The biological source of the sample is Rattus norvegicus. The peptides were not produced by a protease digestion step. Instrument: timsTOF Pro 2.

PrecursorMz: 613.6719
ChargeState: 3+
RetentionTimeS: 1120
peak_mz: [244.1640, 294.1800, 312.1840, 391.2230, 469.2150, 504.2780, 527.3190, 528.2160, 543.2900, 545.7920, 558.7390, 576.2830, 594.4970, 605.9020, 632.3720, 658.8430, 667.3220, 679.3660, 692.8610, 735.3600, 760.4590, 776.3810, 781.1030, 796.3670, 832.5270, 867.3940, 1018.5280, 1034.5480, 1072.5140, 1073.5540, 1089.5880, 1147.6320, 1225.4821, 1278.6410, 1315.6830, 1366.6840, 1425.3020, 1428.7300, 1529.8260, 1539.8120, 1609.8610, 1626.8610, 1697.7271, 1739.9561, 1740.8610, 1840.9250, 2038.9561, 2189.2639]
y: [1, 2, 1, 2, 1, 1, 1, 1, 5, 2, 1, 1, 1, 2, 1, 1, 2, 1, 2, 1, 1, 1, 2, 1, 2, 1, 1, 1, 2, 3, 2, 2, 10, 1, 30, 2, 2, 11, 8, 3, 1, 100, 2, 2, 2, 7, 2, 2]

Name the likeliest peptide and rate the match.
- VLPTLPEEEAKQLFPK (confidence 99%)

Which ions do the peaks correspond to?
y14 (1626.8610); y11 (1315.6830); y12 (1428.7300); y13 (1529.8260); LPT-H2O internal (294.1800); y9 (1089.5880); y3 (391.2230); y15 (1739.9561); PTLPEE internal (667.3220); y5 (632.3720); y6 (760.4590); y14-NH3 (1609.8610); y2 (244.1640); LPT internal (312.1840)

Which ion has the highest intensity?
m/z 1626.8610 represents y14, namely the last 14 residues (PTLPEEEAKQLFPK), charge 1+.